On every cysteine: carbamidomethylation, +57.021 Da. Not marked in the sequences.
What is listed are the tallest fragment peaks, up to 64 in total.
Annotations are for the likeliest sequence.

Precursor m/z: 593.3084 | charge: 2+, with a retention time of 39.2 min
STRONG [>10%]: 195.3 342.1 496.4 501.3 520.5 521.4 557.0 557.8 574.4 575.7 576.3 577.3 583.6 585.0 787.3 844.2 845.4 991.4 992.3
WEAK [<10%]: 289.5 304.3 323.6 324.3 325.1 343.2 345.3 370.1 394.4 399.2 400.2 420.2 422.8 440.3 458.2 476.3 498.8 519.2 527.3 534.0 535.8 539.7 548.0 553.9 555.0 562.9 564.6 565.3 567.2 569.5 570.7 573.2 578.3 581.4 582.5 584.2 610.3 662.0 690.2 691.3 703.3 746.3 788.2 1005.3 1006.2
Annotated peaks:
195.3: b2
324.3: b3-H2O
342.1: b3
399.2: b4
440.3: y3
496.4: y8^2+ or b5
581.4: a6
584.2: precursor-H2O^2+
690.2: y5
746.3: b7
787.3: y6
788.2: y6 13C
844.2: y7
845.4: y7 13C
991.4: y8
992.3: y8 13C
Peptide call: GHFGPIHCVR(+6) - 99%
Modifications: a heavy SILAC label on R10
Calculated monoisotopic mass: 1184.5969 Da
Intensity explained: 38%
Bond coverage: 5 of 9
Protein match: Serine-threonine kinase receptor-associated protein (Strap, Q9Z1Z2)
Species: Mus musculus
Measured neutral mass: 1184.602 Da
Residues the ladder does not order: G1-H2, I6-H7, C8-R10

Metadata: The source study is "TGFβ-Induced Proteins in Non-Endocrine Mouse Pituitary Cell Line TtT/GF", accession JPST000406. The biological material was derived from Mus musculus. The study asks which proteins are induced by TGFβ in the mouse pituitary cell line TtT/GF, which has folliculostellate and pericyte-like properties. SILAC was used: vehicle-treated cells in light medium were mixed with heavy-labelled cells treated with TGFβ or with the TGFβ receptor I inhibitor SB431542, in three experiments, with fractionated samples measured twice. The sample: strain: TtT/GF; material: cultured cells; silac mix: vehicle (light) and SB431542 TGFβ receptor I inhibitor (heavy); fraction: fraction 24. The digest was prepared with trypsin. Measured on LTQ Orbitrap. Fragment tolerance: 0.5 m/z.